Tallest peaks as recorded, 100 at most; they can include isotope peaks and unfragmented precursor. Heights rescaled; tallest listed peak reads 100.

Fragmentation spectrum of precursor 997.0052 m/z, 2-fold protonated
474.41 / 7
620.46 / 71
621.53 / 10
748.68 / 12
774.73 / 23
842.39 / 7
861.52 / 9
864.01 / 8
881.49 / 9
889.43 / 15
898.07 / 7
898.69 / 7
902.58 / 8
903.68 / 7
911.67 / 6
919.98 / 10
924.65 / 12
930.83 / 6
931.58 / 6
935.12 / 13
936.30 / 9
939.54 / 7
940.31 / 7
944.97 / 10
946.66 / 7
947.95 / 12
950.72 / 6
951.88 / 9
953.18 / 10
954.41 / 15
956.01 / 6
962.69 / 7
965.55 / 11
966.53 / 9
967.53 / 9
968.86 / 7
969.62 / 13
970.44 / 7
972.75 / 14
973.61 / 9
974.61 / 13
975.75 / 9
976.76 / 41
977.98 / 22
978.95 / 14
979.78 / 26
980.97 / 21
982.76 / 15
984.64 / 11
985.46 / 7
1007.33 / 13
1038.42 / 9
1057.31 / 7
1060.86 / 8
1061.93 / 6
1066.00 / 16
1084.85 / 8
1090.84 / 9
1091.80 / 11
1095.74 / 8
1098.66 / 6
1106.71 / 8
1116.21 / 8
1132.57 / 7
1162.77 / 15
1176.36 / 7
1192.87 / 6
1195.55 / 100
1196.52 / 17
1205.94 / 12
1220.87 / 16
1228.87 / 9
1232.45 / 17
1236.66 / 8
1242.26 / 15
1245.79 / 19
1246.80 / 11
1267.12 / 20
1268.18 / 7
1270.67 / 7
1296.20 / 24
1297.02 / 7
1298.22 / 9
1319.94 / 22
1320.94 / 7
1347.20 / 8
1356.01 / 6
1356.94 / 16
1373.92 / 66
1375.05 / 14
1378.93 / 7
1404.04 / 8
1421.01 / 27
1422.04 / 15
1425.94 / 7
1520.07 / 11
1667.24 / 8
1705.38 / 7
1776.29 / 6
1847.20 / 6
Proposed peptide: VVQFVTNNDDLQPYAAAK
Conf.: 0.99
Modifications: none
Elemental formula: C89H137N23O29
Theoretical neutral mass: 1991.9953 Da
Error: +0.3 ppm
Explained intensity: 34%
Bond coverage: 13 of 17
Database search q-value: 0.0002
Measured neutral mass: 1991.996 Da
Residues the ladder does not order: Q3-F4, P13-A16
Fragment matches:
ion	m/z
y6	620.46
b12	1373.92
y9	976.76
y13	1421.01
y12	1319.94
b11	1245.79
b12-NH3	1356.94
y13 M+1	1422.04
b12 M+1	1375.05
y7	748.68
y17²⁺	947.95
y11	1205.94
y10	1091.80
b11 M+1	1246.80
y14	1520.07
y6 M+1	621.53
y8	861.52
b11-NH3	1228.87
b8	902.58
y12 M+1	1320.94
b4	474.41
b10	1132.57
y16²⁺	898.07
b17	1847.20
b12-H2O	1356.01
b16	1776.29

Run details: The sample analysed here came from Selaginella moellendorffii. Experimental condition: run type: fraction series; material: green tissue; extract: native protein extract, size exclusion chromatography; fraction: SEC fraction 04. Enzyme used for proteolysis: trypsin. Analysis was carried out on Orbitrap Fusion Lumos. Fragment masses are of low resolution, good to about 0.5 m/z.